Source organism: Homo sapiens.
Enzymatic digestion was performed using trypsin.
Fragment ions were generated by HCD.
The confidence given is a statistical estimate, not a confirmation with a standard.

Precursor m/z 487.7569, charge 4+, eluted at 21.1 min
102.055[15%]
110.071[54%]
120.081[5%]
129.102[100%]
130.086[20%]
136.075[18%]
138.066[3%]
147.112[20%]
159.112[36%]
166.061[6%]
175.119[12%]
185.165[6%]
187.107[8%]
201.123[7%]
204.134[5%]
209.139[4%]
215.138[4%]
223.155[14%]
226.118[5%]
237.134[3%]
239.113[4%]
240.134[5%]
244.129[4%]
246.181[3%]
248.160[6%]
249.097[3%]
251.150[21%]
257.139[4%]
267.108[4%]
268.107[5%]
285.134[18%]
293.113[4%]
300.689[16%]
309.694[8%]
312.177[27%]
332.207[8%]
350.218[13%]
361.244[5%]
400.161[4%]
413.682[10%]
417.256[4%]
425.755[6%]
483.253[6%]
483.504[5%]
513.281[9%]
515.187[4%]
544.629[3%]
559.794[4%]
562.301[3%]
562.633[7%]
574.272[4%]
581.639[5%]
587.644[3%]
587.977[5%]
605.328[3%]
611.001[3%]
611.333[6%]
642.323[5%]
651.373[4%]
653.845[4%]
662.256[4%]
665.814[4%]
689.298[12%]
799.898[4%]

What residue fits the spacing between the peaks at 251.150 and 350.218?
Measured gap 99.068 versus residue mass 99.068: a match to valine (V).

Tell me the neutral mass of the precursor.
1946.998 Da, which is the difference m/z − 1.00728 multiplied by 4.

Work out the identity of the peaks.
147.112 (y1 +K); 248.160 (y2 +T); 361.244 (y3 +L); 309.694 (y5++ +EK); 653.845 (y11++); 799.898 (y13++ +YE); 251.150 (b2 +HL); 350.218 (b3 +V); 513.281 (b4 +Y); 642.323 (b5 +E); 665.814 (b11++); 129.102 (y1-H2O); 130.086 (y1-NH3); 300.689 (y5-H2O++); 332.207 (b3-H2O); 223.155 (a2); 483.253 (prec-H2O++++); 102.055 (immonium E); 110.071 (immonium H); 136.075 (immonium Y); 483.504 (prec-H2O++++ M+1)

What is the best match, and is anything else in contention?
{"HLVYESDKN[+0.9840]KDEKLTK": "99%"}

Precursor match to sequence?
+1.8 ppm, based on a calculated m/z of 487.7560.

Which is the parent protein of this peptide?
Reticulocalbin-1 (RCN1, Q15293), residues 287 to 302.